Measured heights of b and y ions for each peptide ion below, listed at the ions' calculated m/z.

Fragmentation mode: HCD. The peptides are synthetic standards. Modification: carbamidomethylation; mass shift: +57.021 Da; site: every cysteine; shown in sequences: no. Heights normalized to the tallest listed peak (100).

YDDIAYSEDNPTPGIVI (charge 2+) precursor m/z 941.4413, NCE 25
132.102 5 (y1)
231.170 47 (y2)
394.124 28 (b3)
498.329 100 (y5)
507.209 12 (b4)
578.246 26 (b5)
599.376 4 (y6)
696.429 21 (y7)
741.309 23 (b6)
810.472 10 (y8)
828.341 6 (b7)
957.384 5 (b8)
1054.542 3 (y10)
1072.411 5 (b9)
1141.573 14 (y11)
1186.453 13 (b10)
1304.637 3 (y12)
1384.554 18 (b12)
1538.628 6 (b14)
1651.712 8 (b15)

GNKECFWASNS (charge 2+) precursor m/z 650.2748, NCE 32
106.050 13 (y1)
172.072 16 (b2)
220.093 100 (y2)
300.167 50 (b3)
307.125 43 (y3)
378.162 27 (y4)
429.209 43 (b4)
461.697 13 (b7++)
497.216 21 (b8++)
564.241 7 (y5)
589.240 46 (b5)
736.308 62 (b6)
922.388 61 (b7)
993.425 51 (b8)
1080.457 29 (b9)

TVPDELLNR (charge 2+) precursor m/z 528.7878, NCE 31
175.119 5 (y1)
201.123 15 (b2)
289.162 2 (y2)
380.203 1 (y6++)
402.246 6 (y3)
428.730 100 (y7++)
515.330 5 (y4)
644.373 12 (y5)
759.400 14 (y6)
856.452 45 (y7)